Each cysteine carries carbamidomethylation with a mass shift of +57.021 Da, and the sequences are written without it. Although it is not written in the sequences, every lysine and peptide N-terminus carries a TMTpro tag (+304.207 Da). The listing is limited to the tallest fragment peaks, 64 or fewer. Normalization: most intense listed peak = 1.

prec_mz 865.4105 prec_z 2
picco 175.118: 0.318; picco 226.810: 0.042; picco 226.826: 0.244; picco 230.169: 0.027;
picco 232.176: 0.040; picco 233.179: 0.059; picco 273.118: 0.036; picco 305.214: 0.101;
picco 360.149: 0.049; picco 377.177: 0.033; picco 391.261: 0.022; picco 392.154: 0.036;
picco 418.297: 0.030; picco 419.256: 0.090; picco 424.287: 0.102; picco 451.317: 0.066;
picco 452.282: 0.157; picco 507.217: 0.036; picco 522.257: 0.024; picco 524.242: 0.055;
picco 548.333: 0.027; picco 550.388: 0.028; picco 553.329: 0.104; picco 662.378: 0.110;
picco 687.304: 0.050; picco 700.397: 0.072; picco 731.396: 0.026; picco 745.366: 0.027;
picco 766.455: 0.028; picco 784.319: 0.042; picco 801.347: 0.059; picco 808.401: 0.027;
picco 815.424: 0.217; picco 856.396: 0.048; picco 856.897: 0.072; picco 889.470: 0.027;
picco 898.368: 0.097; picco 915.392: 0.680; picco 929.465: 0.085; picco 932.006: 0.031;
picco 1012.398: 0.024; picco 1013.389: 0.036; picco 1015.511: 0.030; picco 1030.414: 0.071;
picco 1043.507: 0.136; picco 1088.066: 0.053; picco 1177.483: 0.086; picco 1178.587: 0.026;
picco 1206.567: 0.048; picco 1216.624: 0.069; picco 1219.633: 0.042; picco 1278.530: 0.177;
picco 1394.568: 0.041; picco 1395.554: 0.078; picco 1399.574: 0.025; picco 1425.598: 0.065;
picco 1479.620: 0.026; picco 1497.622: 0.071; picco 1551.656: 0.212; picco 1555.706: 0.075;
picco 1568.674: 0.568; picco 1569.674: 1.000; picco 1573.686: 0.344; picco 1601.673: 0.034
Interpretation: FTFDNNYFSDR
Posterior probability: 99%
Elemental formula: C73[13C]7H109N17[15N]2O24
Monoisotopic mass: 1728.8068 Da
Precursor error: -0.2 ppm
Bonds covered: 9 of 10
Residues whose order the peaks leave open: S9-D10
Identified fragments: 175.12 (y1 +R), 377.18 (y3 +SD), 524.24 (y4 +F), 687.30 (y5 +Y), 801.35 (y6 +N), 915.39 (y7 +N), 1030.41 (y8 +D), 1177.48 (y9 +F), 1278.53 (y10 +T), 452.28 (b1 +F), 553.33 (b2 +T), 700.40 (b3 +F), 815.42 (b4 +D), 929.47 (b5 +N), 1043.51 (b6 +N), 1206.57 (b7 +Y), 1555.71 (b10 +FSD), 273.12 (y2-NH3), 360.15 (y3-NH3), 507.22 (y4-NH3), 784.32 (y6-NH3), 898.37 (y7-NH3), 1012.40 (y8-H2O), 1013.39 (y8-NH3), 424.29 (a1), 1015.51 (a6), 856.40 (precursor-H2O²⁺), 856.90 (precursor-NH3²⁺), 392.15 (int(NNY)), 305.21 (tag ion)

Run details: Protein cleavage by trypsin. Instrument: Orbitrap Fusion Lumos.